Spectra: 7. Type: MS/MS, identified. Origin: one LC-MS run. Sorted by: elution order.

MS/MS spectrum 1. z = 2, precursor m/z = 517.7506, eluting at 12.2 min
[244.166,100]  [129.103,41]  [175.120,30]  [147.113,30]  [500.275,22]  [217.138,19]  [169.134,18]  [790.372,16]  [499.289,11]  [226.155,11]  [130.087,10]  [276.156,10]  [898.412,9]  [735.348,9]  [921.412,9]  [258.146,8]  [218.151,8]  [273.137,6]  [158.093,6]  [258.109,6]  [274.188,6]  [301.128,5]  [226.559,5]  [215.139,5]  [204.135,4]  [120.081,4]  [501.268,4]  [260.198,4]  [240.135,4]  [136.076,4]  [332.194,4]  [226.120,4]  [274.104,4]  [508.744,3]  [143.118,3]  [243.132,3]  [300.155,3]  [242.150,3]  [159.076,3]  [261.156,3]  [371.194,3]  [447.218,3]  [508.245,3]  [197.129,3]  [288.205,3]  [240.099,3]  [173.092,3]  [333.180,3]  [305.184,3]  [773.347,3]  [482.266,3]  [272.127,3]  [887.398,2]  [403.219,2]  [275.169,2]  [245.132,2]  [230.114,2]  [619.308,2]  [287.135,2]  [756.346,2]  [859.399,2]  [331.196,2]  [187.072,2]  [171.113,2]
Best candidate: IMGNTADANK
Match confidence: 99%
Annotation:
129.103 → y1-H2O
130.087 → y1-NH3
147.113 → y1
217.138 → a2
245.132 → b2
258.109 → ADA internal
261.156 → y2
287.135 → NTA internal
332.194 → y3
447.218 → y4
508.744 → precursor-H2O++
619.308 → y6
773.347 → y8-NH3
790.372 → y8
921.412 → y9

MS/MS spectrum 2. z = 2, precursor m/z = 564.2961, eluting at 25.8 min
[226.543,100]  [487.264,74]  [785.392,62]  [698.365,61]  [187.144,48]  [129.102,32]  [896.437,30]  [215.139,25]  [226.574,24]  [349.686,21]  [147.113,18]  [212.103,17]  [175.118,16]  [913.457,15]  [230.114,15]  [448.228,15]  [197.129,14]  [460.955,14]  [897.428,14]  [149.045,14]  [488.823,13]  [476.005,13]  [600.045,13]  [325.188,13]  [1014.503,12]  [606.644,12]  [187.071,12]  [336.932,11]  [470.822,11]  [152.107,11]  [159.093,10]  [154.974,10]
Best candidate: LTQSPNPGWK
Match confidence: 99%
Annotation:
129.102 → y1-H2O
147.113 → y1
159.093 → immonium W
187.144 → a2
197.129 → b2-H2O
212.103 → PN internal
215.139 → b2
230.114 → TQ internal
325.188 → b3-H2O
349.686 → y6++
448.228 → y8-H2O++
487.264 → y4
698.365 → y6
785.392 → y7
896.437 → y8-NH3
913.457 → y8
1014.503 → y9

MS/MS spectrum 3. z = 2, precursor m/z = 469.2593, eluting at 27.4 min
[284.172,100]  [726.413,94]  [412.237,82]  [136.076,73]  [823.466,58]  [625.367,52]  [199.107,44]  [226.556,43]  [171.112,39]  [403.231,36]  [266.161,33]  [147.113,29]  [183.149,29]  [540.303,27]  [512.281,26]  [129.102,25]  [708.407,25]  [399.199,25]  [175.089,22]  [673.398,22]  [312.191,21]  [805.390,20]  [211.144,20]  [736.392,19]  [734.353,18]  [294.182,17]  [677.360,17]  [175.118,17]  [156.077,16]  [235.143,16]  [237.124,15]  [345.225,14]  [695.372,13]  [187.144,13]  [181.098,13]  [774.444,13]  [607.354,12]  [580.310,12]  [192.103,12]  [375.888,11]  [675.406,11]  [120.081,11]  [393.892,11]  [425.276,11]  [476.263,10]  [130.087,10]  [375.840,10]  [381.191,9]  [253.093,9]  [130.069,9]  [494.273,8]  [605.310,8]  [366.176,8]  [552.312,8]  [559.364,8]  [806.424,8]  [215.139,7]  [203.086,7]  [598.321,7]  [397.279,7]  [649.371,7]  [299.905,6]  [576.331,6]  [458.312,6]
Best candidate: YTNTIIGR
Match confidence: 90%
Annotation:
136.076 → immonium Y
175.118 → y1
237.124 → a2
345.225 → y3
458.312 → y4
559.364 → y5
673.398 → y6
774.444 → y7
Further peaks fit a co-eluting peptide: IPTLIDHK, charge 2, m/z 468.78; its peaks: y1 147.113, b2 211.144, y2 284.172, b3 312.191, y3 399.199, b4 425.276, y4 512.281, y5 625.367, y6 726.413, y7 823.466

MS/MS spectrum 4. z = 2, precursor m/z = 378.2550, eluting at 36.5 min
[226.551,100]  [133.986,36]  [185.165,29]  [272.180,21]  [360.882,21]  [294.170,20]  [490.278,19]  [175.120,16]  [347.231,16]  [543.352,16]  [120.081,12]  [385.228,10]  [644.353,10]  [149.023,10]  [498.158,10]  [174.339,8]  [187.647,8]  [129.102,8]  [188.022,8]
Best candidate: VLPVLSK
Match confidence: 85%
Annotation:
129.102 → y1-H2O
185.165 → a2
272.180 → y5++
347.231 → y3
543.352 → y5

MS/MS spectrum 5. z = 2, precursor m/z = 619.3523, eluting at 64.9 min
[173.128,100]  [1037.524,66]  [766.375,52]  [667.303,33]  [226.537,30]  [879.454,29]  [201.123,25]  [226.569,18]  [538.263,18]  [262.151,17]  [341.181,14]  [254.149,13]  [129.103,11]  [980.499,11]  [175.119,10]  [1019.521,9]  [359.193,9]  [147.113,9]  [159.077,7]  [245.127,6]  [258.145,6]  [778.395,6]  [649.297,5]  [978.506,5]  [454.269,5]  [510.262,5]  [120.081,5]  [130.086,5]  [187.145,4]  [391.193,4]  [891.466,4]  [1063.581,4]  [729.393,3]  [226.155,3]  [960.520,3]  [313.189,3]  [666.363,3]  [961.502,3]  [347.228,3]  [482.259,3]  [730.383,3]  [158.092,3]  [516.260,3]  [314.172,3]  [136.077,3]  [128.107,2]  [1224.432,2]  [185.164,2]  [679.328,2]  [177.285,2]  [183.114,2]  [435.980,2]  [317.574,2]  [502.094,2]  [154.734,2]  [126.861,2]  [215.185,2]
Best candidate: MRLDYVLSLK
Match confidence: 90%
Annotation:
129.103 → y1-H2O
130.086 → y1-NH3
136.077 → immonium Y
147.113 → y1
347.228 → y3
516.260 → b4
679.328 → b5
778.395 → b6
891.466 → b7
978.506 → b8
Further peaks fit a co-eluting peptide: SLGTLVEFESR, charge 2, m/z 619.33; its peaks: y1 175.119, b2 201.123, b3 258.145, y2 262.151, b4 359.193, y3 391.193, y4 538.263, y5 667.303, y6 766.375, y7 879.454, y9 1037.524

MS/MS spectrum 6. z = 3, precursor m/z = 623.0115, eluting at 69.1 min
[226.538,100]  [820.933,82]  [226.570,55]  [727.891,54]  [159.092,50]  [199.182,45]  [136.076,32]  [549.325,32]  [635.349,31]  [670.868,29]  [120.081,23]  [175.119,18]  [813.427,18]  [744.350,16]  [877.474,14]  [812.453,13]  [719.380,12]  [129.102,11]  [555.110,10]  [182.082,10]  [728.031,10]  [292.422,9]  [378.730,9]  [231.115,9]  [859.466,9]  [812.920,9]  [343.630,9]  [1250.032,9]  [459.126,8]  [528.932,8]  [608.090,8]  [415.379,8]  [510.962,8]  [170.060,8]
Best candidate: ILWNAGDLVEGRPALSR
Match confidence: 99%
Annotation:
159.092 → immonium W
175.119 → y1
199.182 → a2
378.730 → y7++
549.325 → y10++
635.349 → y12++
670.868 → y13++
719.380 → y14-NH3++
727.891 → y14++
820.933 → y15++
877.474 → y16++

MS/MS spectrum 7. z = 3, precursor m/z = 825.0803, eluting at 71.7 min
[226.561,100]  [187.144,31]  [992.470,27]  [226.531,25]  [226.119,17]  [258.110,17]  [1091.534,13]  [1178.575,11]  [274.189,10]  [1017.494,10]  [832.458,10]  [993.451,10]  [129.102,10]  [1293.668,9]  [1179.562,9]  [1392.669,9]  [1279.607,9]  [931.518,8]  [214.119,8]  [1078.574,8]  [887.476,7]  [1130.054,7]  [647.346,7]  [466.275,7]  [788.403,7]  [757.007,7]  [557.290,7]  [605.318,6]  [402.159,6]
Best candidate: TIPQYEDYAVSQFVSVKDQGAK
Match confidence: 90%
Annotation:
129.102 → y1-H2O
187.144 → a2
647.346 → y12++
832.458 → y8
931.518 → y9
1017.494 → y18++
1078.574 → y10
1091.534 → b19-NH3++
1130.054 → y20++
1293.668 → y12

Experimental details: Taxon: Fomitopsis pinicola. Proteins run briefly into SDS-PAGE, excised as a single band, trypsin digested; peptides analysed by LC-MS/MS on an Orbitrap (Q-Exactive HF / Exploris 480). The sample was digested using trypsin. The instrument was Orbitrap Exploris 480.